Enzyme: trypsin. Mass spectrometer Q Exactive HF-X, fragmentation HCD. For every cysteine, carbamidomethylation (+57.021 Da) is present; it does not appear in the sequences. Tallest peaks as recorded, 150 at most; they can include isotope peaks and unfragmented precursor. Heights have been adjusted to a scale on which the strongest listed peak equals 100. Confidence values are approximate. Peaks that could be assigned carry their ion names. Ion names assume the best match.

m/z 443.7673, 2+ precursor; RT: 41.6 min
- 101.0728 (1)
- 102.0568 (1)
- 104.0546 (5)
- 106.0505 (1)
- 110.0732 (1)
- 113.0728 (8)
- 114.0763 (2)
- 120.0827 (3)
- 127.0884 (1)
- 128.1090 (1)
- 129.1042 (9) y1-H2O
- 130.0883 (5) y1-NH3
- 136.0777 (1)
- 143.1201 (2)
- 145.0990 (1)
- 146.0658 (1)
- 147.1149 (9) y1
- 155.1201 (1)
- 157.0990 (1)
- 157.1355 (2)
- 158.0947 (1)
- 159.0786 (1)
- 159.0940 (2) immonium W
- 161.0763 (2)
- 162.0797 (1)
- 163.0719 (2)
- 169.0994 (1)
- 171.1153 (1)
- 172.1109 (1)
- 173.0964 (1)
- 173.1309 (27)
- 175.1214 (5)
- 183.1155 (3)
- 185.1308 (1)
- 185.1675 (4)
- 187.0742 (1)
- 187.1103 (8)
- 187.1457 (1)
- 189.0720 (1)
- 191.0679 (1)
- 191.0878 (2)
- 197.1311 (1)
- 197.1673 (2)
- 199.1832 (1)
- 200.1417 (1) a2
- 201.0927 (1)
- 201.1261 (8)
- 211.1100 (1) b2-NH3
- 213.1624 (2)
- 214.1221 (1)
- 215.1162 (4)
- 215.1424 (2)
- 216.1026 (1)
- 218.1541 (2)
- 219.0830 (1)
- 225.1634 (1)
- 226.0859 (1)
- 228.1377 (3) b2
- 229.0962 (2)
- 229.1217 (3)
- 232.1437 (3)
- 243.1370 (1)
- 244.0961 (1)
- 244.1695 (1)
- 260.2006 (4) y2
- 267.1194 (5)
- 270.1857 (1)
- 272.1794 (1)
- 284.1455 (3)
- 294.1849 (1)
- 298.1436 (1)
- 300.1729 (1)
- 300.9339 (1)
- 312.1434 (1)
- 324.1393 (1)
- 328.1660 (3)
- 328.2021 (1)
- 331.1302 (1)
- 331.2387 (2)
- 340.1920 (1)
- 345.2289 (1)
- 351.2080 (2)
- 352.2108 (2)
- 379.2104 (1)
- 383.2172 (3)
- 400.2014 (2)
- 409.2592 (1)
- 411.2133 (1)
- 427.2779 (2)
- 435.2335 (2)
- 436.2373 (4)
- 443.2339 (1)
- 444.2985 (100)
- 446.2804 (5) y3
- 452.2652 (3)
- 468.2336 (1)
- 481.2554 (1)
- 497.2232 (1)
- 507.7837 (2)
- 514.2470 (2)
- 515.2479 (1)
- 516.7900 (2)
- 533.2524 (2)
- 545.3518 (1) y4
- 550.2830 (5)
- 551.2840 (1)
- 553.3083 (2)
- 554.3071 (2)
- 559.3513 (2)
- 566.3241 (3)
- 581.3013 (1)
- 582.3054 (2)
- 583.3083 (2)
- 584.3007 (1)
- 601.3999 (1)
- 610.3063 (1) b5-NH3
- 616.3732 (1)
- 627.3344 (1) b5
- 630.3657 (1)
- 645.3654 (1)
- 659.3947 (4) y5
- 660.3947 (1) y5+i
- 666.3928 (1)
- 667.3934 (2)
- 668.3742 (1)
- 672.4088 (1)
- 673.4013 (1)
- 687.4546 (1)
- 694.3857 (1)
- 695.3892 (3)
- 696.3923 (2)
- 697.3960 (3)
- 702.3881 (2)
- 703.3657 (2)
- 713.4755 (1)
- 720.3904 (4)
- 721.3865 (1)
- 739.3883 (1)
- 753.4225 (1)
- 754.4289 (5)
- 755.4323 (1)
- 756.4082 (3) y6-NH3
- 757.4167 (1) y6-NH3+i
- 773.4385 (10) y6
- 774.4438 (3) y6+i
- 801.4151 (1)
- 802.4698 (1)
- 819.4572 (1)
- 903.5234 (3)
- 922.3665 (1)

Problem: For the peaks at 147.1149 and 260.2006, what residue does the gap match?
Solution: Gap of 113.0857 observed, consistent with residue mass 113.0841 for leucine or isoleucine (L/I).

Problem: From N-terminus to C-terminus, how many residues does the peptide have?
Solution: 7 residues in total.

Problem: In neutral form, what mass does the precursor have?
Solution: A neutral mass of 885.520 Da follows from (m/z − 1.00728) × 2.

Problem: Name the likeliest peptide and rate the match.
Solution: INNVWIK
Match probability: 0.99
Could also be: nothing close

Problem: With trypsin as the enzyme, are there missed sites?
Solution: No, none.